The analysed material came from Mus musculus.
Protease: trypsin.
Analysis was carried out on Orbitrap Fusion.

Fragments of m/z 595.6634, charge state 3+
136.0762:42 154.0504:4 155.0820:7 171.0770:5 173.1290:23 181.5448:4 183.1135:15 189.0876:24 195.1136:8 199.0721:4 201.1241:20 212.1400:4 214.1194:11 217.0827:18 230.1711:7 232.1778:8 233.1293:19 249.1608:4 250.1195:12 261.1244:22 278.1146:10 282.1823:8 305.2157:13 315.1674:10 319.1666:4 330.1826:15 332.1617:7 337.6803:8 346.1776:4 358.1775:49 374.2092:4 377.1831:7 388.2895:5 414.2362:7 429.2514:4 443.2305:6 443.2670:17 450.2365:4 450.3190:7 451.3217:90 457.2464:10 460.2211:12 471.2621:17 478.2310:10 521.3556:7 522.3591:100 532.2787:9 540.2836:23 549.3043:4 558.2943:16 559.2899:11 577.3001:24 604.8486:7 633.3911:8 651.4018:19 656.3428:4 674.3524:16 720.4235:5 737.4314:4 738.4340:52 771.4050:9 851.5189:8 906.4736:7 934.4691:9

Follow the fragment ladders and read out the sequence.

From precursor m/z 595.6634 and charge 3+, the neutral mass comes to 1783.968 Da.

y series read C-terminus first; origin at water plus a proton (19.018):
y1 451.3217: +432.3039 = K(+304.21)
y2 522.3591: +71.0374 = A
y3 651.4018: +129.0427 = E
y4 738.4340: +87.0322 = S
y5 851.5189: +113.0849 = L/I
Taking the last y ion from MH+ leaves 933.46 = a stretch that the mass alone does not identify

b fragments, read from the N-terminus, starting with one proton (1.007):
b2 201.1241: +200.1168 = tentatively L/I + S, or T + V, order unknown
b4 414.2362: +213.1121 = tentatively G + R, or N + V, order unknown
b5 577.3001: +163.0639 = Y
b6 674.3524: +97.0523 = P
b7 771.4050: +97.0526 = P
b8 934.4691: +163.0641 = Y

These steps get as far as [gap 200.1168][gap 213.1121]YPPYLSEAK(tmtpro), leaving the gaps open. Each L may be isoleucine.

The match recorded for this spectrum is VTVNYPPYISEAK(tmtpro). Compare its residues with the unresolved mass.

VT accounts for the 200.1168 gap (calc. 200.116).
VN accounts for the 213.1121 gap (calc. 213.111).
Whole peptide: calculated 1783.968 Da, measured 1783.968.

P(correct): 99%
Explained peaks: imm(Y) = 136.0762; a2 = 173.1290; b2-H2O = 183.1135; internal SE-CO = 189.0876; internal PP = 195.1136; internal SE-H2O = 199.0721; b2 = 201.1241; internal VN = 214.1194; internal SE = 217.0827; internal YP-CO = 233.1293; internal NY-CO = 250.1195; internal YP = 261.1244; internal NY = 278.1146; b3-H2O = 282.1823; intact tag = 305.2157; internal TVN = 315.1674; internal YPP = 358.1775; internal PYI = 374.2092; internal VNY = 377.1831; b4 = 414.2362; y1 = 451.3217; internal PPYI = 471.2621; internal TVNY = 478.2310; y2 = 522.3591; a5 = 549.3043; internal PPYIS = 558.2943; b5-H2O = 559.2899; b5 = 577.3001; y8++ = 604.8486; y3-H2O = 633.3911; y3 = 651.4018; b6-H2O = 656.3428; b6 = 674.3524; y4-H2O = 720.4235; y4 = 738.4340; b7 = 771.4050; y5 = 851.5189; a8 = 906.4736; b8 = 934.4691